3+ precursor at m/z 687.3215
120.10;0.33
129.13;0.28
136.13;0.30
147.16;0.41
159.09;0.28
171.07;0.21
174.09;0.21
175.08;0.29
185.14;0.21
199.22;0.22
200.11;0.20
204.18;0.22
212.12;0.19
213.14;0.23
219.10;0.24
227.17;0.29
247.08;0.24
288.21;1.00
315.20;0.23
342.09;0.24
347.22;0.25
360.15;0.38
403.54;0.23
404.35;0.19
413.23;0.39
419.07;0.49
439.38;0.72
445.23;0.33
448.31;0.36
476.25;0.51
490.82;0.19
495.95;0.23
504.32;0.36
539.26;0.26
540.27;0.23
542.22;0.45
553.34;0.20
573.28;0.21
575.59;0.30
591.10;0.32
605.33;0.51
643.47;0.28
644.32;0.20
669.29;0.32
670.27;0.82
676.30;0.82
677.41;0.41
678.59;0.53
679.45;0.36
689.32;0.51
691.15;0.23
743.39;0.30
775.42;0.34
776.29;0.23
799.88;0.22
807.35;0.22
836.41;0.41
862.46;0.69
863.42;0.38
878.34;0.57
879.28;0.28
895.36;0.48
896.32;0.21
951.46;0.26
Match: QEQAHDDAIW[+3.9949]SVAWGTNK [40%]
Measured neutral mass: 2058.943 Da
Assignments:
129.13 → y(1)-18
147.16 → y(1)
159.09 → immonium W
448.31 → b(8)^2
495.95 → b(9)-18^2
605.33 → y(5)
643.47 → b(11)^2
676.30 → y(6) or y(12)^2
775.42 → y(7)
807.35 → b(7)-17
862.46 → y(8)
863.42 → y(8) iso1
878.34 → b(8)-17
879.28 → b(8)-17 iso1
895.36 → b(8)
896.32 → b(8) iso1

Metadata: For digestion, trypsin was used. MS/MS fragmentation: HCD. Low-resolution MS/MS; allow 0.5 m/z on fragment masses.